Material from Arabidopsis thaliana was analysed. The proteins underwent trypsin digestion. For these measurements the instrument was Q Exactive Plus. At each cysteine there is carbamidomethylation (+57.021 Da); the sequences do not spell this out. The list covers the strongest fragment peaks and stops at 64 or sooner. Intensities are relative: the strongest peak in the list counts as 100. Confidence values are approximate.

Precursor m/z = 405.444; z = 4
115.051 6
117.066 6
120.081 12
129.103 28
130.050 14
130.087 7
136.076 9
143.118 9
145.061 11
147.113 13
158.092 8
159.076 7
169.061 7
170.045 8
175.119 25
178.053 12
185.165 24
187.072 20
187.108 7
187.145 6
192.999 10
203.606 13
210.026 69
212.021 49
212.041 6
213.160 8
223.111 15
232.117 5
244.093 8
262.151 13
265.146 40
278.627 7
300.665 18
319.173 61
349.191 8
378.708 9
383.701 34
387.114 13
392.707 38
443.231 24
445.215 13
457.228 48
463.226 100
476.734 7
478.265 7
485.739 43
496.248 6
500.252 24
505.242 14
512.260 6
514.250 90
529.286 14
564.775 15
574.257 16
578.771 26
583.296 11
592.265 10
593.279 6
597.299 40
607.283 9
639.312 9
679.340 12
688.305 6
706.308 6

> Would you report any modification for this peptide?
None.

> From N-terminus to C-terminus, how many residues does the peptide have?
It contains 16 residues.

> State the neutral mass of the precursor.
Mass (neutral) 1617.747 Da, computed as (m/z − 1.00728) × 4.

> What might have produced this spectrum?
* RRTDAPSEGGEGSGSR (99%)

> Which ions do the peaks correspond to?
m/z 115.051: internal GG
m/z 117.066: internal GS-CO
m/z 145.061: internal GS
m/z 158.092: y(1)-NH3
m/z 159.076: internal DA-CO
m/z 175.119: y(1)
m/z 187.072: internal DA
m/z 203.606: y(4)²⁺
m/z 223.111: y(5)-H2O²⁺
m/z 232.117: y(5)²⁺
m/z 244.093: internal EGG
m/z 262.151: y(2)
m/z 265.146: b(4)²⁺
m/z 300.665: b(5)²⁺
m/z 319.173: y(3)
m/z 349.191: b(6)²⁺
m/z 383.701: b(7)-H2O²⁺
m/z 392.707: b(7)²⁺
m/z 445.215: y(5)-H2O
m/z 457.228: b(8)²⁺
m/z 463.226: y(5)
m/z 476.734: b(9)-H2O²⁺
m/z 485.739: b(9)²⁺
m/z 505.242: b(10)-H2O²⁺
m/z 512.260: b(4)-NH3
m/z 514.250: b(10)²⁺
m/z 529.286: b(4)
m/z 574.257: y(6)-H2O
m/z 578.771: b(11)²⁺
m/z 583.296: b(5)-NH3
m/z 592.265: y(6)
m/z 607.283: b(12)²⁺
m/z 688.305: y(8)-H2O
m/z 706.308: y(8)

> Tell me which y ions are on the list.
y1, y2, y3, y4, y5, y6 and y8.

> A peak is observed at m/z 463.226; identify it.
Ion y(5) is the peak at m/z 463.226: the last 5 residues (GSGSR), charge 1+.

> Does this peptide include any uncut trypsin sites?
2, located after R1 and R2.

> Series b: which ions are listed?
b4, b5, b6, b7, b8, b9, b10, b11 and b12.